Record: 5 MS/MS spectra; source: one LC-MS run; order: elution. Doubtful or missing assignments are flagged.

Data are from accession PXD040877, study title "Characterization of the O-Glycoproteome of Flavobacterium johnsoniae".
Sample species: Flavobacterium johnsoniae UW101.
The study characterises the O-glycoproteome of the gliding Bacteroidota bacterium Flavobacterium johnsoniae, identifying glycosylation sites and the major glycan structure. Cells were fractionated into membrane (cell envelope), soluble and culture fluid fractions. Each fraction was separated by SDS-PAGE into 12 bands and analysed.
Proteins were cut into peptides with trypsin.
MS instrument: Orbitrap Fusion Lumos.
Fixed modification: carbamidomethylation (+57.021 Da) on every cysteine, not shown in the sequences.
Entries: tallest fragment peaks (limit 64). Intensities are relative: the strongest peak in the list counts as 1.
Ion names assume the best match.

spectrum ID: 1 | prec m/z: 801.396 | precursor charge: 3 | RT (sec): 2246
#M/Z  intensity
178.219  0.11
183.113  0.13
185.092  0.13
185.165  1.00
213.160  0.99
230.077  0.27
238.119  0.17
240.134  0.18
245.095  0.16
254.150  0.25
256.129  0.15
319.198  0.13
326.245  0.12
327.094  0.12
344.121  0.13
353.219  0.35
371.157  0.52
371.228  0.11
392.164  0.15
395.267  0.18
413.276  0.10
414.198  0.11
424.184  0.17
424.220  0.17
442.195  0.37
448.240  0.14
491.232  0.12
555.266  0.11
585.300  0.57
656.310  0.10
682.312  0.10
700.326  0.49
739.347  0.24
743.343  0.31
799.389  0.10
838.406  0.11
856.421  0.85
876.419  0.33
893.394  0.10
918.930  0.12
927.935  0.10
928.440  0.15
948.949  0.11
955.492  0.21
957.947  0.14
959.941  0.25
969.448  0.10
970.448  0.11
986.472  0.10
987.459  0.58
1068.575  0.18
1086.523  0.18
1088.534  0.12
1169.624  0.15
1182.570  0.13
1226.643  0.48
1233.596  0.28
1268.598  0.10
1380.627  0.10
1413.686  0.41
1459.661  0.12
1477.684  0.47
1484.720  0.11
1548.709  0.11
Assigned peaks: {"y3 +TAK": 319.198, "y4 +E": 448.240, "y5 +H": 585.300, "y6 +N(deam)": 700.326, "y7 +V": 799.389, "y8 +G": 856.421, "y9 +M": 987.459, "y10 +V": 1086.523, "y11 +F": 1233.596, "y12 +M(ox)": 1380.627, "y13 +P": 1477.684, "y13^2": 739.347, "y14 +A": 1548.709, "y18^2": 959.941, "b2 +VI": 213.160, "b3 +I": 326.245, "b4 +S": 413.276, "y6-18": 682.312, "y8-18": 838.406, "y9-18": 969.448, "y13-64": 1413.686, "y13-18": 1459.661, "y14-64": 1484.720, "y18-64^2": 927.935, "b4-18": 395.267, "a2": 185.165, "internal-PS": 185.092, "internal-SAP-18": 238.119, "internal-PM(ox)": 245.095, "internal-SAP": 256.129, "internal-PSAD": 371.157, "internal-PM(ox)F": 392.164, "internal-PSADA": 442.195, "internal-PM(ox)FV": 491.232, "y18-64^2+i": 928.440, "y9-18+i": 970.448}
Suggested sequence: VIISAPSADAPM(ox)FVMGVN(deam)HETAK, probability 0.95
Molecular formula: C105H168N26O34S2 | Intensity explained: 67% | Cleavages seen: 16 of 22 | Protein match: Glyceraldehyde-3-phosphate dehydrogenase (Fjoh_4590, A5FB24) | Position in protein: 118-140 | Protein's organism: Flavobacterium johnsoniae | Measured neutral mass: 2401.166 Da

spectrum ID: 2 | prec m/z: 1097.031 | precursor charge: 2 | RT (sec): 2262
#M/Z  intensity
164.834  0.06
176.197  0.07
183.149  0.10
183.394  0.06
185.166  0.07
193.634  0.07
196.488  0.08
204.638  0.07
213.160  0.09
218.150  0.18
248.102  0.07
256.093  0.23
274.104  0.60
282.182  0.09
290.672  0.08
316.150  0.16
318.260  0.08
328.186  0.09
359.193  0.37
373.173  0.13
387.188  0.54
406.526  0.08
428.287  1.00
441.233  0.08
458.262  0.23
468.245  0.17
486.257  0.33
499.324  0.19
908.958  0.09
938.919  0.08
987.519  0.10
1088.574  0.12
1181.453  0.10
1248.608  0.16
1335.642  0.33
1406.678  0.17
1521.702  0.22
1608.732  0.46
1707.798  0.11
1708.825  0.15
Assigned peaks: {"y2 +AK": 218.150, "y4 +PL": 428.287, "y5 +A": 499.324, "y10": 1088.574, "y11 +C": 1248.608, "y12 +S": 1335.642, "y13 +A": 1406.678, "y14 +N(deam)": 1521.702, "y15 +S": 1608.732, "y16 +V": 1707.798, "b3 +ASD": 274.104, "b4 +L": 387.188, "b5 +V": 486.257, "b3-18": 256.093, "b5-18": 468.245, "a4": 359.193, "a5": 458.262, "internal-LV-28": 185.166, "internal-LV": 213.160, "internal-LAP": 282.182, "internal-SDL": 316.150, "internal-DLV": 328.186, "internal-VSN(deam)A": 373.173}
Suggested sequence: ASDLVVSN(deam)ASCTTNCLAPLAK, probability 0.99
Molecular formula: C90H153N25O34S2 | Intensity explained: 81% | Cleavages seen: 12 of 20 | Protein match: Glyceraldehyde-3-phosphate dehydrogenase (Fjoh_4590, A5FB24) | Position in protein: 141-161 | Protein's organism: Flavobacterium johnsoniae | Measured neutral mass: 2192.047 Da

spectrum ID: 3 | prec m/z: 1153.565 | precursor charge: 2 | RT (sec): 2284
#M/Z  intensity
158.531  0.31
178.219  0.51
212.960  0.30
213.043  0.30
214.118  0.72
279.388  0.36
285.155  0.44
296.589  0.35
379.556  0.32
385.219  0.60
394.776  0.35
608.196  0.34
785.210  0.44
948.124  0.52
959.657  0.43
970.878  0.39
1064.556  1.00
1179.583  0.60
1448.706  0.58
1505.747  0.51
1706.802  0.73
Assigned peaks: {"y3 +THK": 385.219, "y9": 1064.556, "y10 +N(deam)": 1179.583, "y13 +PAT": 1448.706, "y14 +G": 1505.747, "y16 +NS": 1706.802, "b3 +GGV": 214.118}
Suggested sequence: GGVLAMANSGPATN(deam)GSQFFITHK, probability 0.90
Molecular formula: C101H156N28O32S | Intensity explained: 47% | Cleavages seen: 7 of 22 | Protein match: peptidylprolyl isomerase (Fjoh_2367, A5FHB9) | Position in protein: 134-156 | Protein's organism: Flavobacterium johnsoniae | Measured neutral mass: 2305.115 Da

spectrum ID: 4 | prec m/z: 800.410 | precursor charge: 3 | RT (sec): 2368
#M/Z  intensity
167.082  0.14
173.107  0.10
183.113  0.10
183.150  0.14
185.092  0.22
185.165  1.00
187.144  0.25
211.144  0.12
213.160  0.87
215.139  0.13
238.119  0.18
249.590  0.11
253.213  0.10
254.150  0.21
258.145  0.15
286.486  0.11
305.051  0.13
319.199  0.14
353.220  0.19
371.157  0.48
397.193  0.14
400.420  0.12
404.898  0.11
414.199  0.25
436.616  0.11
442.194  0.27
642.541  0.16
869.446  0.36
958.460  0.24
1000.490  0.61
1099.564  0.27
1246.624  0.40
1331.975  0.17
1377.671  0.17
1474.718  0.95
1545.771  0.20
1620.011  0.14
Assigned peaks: {"y3 +TAK": 319.199, "y8": 869.446, "y9 +M": 1000.490, "y10 +V": 1099.564, "y11 +F": 1246.624, "y12 +M": 1377.671, "y13 +P": 1474.718, "y14 +A": 1545.771, "y18^2": 958.460, "b2 +VI": 213.160, "a2": 185.165, "internal-PS-18": 167.082, "internal-PS": 185.092, "internal-PSAD": 371.157, "internal-PSADA": 442.194}
Suggested sequence: VIISAPSADAPMFVMGVNHE(me)TAK, probability 0.35; alternatively something unlisted, probability 0.65
Measured neutral mass: 2398.208 Da

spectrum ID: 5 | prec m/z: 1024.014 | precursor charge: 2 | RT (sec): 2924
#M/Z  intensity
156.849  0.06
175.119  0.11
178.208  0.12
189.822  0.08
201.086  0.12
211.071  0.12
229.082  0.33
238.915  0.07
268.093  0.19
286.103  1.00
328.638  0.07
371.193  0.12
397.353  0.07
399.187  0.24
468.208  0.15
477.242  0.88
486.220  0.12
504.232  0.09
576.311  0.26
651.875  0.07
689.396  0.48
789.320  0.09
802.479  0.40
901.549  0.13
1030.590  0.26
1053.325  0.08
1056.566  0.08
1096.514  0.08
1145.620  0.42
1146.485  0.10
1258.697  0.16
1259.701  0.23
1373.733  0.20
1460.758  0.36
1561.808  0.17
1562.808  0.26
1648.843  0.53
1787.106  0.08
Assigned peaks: {"y1 +R": 175.119, "y5": 477.242, "y6 +V": 576.311, "y7 +L": 689.396, "y8 +I": 802.479, "y9 +V": 901.549, "y10 +E": 1030.590, "y11 +D": 1145.620, "y12 +I": 1258.697, "y13 +D": 1373.733, "y14 +S": 1460.758, "y15 +T": 1561.808, "y16 +S": 1648.843, "b2 +(ac)-DA": 229.082, "b3 +G": 286.103, "b4 +L": 399.187, "b5 +S": 486.220, "b8 +TSD": 789.320, "b11 +IDE": 1146.485, "b2-18": 211.071, "b3-18": 268.093, "b5-18": 468.208, "a2": 201.086, "a4": 371.193, "y12+i": 1259.701, "y15+i": 1562.808}
Suggested sequence: (ac)-DAGLSTSDIDEVILVGGSTR, probability 0.80; alternatively something unlisted, probability 0.20
Measured neutral mass: 2046.013 Da